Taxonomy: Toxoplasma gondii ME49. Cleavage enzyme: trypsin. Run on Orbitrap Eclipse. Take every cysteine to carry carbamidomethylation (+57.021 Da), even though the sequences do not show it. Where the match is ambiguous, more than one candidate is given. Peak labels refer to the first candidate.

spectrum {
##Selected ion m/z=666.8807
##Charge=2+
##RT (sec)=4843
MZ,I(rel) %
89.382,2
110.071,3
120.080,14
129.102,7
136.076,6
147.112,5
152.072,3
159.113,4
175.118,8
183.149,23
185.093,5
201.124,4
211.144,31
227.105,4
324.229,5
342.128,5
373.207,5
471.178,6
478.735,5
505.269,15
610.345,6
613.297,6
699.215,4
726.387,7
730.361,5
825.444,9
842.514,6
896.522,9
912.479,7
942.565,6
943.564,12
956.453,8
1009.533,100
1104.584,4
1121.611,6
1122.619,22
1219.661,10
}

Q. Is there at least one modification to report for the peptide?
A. Modifications to report: none.

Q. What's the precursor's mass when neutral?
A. The neutral mass is 1331.747 Da, from (m/z − 1.00728) × 2.

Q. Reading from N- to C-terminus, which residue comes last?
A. The residue is arginine (R).

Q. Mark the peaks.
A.
y1 +R 175.118
y5 613.297
y6 +L 726.387
y7 +V 825.444
y8 +S 912.479
y9 +P 1009.533
y9++ 505.269
y10 +I 1122.619
y11 +P 1219.661
y11++ 610.345
b2 +LP 211.144
b3 +I 324.229
y10-H2O 1104.584
a2 183.149
internal PS 185.093
immonium Y 136.076

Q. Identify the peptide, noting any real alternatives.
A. LPIPSVLTYSSR [0.99]

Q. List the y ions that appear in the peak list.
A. y1, y5, y6, y7, y8, y9, y10 and y11.